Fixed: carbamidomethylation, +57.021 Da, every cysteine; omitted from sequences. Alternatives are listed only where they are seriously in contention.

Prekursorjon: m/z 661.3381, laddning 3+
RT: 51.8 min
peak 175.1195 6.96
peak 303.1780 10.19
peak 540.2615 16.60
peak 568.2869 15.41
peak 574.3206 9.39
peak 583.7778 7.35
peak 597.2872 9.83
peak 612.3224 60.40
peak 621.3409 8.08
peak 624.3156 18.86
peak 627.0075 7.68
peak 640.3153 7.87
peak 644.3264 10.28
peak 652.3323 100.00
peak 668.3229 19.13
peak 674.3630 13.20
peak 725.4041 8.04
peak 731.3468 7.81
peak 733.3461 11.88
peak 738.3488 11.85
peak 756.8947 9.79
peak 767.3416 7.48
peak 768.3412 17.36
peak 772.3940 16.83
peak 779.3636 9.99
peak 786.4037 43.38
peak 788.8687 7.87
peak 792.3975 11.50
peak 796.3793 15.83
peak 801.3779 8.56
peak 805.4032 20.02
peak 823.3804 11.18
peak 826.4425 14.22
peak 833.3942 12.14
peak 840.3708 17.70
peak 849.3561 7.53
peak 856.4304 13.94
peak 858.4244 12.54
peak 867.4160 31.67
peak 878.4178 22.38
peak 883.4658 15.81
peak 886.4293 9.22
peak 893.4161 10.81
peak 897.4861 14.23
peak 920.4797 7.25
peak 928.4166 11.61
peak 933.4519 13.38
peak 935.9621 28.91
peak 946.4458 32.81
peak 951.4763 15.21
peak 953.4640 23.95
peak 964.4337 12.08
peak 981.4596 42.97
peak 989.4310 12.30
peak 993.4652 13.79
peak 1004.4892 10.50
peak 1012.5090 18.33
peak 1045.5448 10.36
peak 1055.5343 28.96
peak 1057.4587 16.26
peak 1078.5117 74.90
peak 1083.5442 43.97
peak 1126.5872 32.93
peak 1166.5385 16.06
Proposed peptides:
1. GGGVGAAADTVATAHDQDLKK, fairly high
Mods: none
Formula: C82H136N26O31
Error: +3.0 ppm
Explained intensity: 11%
Observed mass: 1980.992 Da
Order not shown by the fragments: G1-A6, A8-V11, T13-A14, H15-K21
Peak annotations:
b17-H2O++	731.3468
y14++	756.8947
b18-H2O++	788.8687
y15++	792.3975
b11+	856.4304
y7+	883.4658
y9+	1055.5343
y10+	1126.5872

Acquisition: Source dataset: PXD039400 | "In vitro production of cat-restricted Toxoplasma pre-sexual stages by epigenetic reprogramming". Species listed for the study: Homo sapiens and Toxoplasma gondii RH. Sample details: strain: RH AP2XII-1 mAID / AP2XI-2 mAID; material: infected human foreskin fibroblast cells; genotype: AP2XII-1 and AP2XI-2 conditional double knockdown (auxin-inducible degron); treatment: indole-3-acetic acid (AP2 depletion); time: 48 h; medium: DMEM with 10% fetal bovine serum. Digestion was done with trypsin. The instrument used was Q Exactive HF.